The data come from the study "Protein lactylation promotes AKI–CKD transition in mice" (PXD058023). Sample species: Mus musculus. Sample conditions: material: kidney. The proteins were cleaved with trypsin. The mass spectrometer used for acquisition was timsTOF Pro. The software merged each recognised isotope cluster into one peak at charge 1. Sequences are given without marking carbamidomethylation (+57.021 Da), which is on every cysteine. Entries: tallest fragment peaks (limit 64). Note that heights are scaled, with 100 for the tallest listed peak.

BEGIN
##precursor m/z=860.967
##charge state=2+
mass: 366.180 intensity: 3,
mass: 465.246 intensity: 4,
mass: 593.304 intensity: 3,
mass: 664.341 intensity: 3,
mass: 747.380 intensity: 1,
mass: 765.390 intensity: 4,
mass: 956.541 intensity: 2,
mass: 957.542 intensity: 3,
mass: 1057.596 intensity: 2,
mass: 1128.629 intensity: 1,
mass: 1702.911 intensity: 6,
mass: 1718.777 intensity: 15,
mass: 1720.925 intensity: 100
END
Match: DHLVQATPANLK[hydroxyisobutyryl]EAK (confidence 0.35)
Neutral mass: 1719.919 Da
Matched peaks: 956.541 y8+; 1057.596 y9+ +T; 1128.629 y10+ +A; 366.180 b3+ +DHL; 465.246 b4+ +V; 593.304 b5+ +Q; 664.341 b6+ +A; 765.390 b7+ +T; 747.380 b7-H2O+; 1720.925 precursor+